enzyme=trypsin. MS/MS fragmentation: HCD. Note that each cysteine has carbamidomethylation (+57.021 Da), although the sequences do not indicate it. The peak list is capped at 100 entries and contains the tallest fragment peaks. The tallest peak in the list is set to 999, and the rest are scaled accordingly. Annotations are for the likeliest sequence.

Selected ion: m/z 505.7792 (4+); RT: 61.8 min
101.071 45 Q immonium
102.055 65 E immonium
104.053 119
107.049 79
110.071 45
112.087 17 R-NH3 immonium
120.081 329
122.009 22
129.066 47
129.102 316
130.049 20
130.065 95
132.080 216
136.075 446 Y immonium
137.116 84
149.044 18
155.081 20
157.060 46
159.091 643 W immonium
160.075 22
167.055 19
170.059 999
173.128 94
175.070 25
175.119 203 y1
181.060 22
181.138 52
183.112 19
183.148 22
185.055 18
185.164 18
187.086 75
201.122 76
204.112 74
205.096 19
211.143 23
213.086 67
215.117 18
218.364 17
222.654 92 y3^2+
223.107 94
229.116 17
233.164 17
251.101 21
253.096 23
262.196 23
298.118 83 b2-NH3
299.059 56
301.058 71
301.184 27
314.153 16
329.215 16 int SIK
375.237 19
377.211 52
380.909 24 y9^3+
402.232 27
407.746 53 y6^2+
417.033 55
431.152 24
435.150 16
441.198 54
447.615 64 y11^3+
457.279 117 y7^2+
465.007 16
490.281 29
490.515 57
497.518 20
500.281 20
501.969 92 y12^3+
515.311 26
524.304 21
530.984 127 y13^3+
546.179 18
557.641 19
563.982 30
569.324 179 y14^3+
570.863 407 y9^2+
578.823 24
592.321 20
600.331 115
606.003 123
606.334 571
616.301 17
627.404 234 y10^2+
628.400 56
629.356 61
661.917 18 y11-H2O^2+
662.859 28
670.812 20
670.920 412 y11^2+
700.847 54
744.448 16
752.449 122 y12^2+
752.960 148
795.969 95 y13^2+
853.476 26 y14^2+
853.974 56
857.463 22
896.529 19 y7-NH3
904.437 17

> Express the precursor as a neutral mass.
2019.088 Da, which is the difference m/z − 1.00728 multiplied by 4.

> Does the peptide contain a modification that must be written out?
Yes. To be listed: deamidation on N3.

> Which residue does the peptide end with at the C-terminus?
R = arginine.

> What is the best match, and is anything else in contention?
1. WQN[Deamidated]SYSIKVVLQELRR	95%

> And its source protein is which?
Ubiquitin-conjugating enzyme E2 variant 1 (UBE2V1, Q13404), residues 111 to 126 (shared; other genes: 1).

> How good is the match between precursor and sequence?
With a calculated m/z of 505.7798, the error comes to -1.2 ppm.

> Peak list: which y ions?
y1, y3, y6, y7, y9, y10, y11, y12, y13 and y14.

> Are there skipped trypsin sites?
The enzyme failed to cut after K8 and R15, giving a count of 2.